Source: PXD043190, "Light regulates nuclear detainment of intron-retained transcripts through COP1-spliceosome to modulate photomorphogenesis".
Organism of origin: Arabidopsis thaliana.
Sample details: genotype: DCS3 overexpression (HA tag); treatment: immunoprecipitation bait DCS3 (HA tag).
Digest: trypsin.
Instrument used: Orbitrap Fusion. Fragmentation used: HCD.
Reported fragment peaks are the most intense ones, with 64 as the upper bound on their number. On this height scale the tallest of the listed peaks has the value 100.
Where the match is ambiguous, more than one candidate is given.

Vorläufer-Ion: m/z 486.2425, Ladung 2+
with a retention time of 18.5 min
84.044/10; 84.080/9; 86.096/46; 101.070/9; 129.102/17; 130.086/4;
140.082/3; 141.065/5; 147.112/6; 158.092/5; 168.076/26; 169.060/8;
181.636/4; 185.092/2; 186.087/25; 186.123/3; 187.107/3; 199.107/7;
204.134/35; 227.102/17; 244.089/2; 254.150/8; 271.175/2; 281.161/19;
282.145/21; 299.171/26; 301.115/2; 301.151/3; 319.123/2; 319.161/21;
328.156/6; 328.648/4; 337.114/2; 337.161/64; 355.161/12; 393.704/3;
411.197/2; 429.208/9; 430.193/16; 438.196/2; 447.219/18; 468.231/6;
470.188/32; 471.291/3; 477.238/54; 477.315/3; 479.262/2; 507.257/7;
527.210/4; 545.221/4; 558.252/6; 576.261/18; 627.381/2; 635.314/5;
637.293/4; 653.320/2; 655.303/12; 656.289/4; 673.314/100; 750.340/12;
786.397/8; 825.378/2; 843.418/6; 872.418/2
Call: QGLPEQN(deam)GK [confident]
Modified residues: deamidation on N7
Monoisotopic mass: 970.4720 Da
Precursor mass error: -1.6 ppm
Cleavages seen: 8 of 8
Measured neutral mass: 970.470 Da
Annotation: 147.112 y1+ +K | 204.134 y2+ +G | 319.161 y3+ +N(deam) | 447.219 y4+ +Q | 576.261 y5+ +E | 673.314 y6+ +P | 337.161 y6++ | 786.397 y7+ +L | 393.704 y7++ | 843.418 y8+ +G | 186.087 b2+ +QG | 299.171 b3+ +L | 653.320 b6+ +PEQ | 825.378 b8+ +N(deam)G | 129.102 y1-H2O+ | 130.086 y1-NH3+ | 186.123 y2-H2O+ | 187.107 y2-NH3+ | 301.151 y3-H2O+ | 429.208 y4-H2O+ | 430.193 y4-NH3+ | 558.252 y5-H2O+ | 655.303 y6-H2O+ | 656.289 y6-NH3+ | 328.156 y6-H2O++ | 328.648 y6-NH3++ | 168.076 b2-H2O+ | 169.060 b2-NH3+ | 281.161 b3-H2O+ | 282.145 b3-NH3+ | 507.257 b5-H2O+ | 635.314 b6-H2O+ | 750.340 b7-H2O+ | 101.070 a1+ | 158.092 a2+ | 271.175 a3+ | 477.238 prec-H2O++ | 199.107 PE-CO internal | 227.102 PE internal | 301.115 QN(deam)G internal | 355.161 PEQ internal | 470.188 PEQN(deam) internal | 527.210 PEQN(deam)G internal | 84.044 E-H2O immonium | 84.080 K-NH3 immonium | 86.096 L/I immonium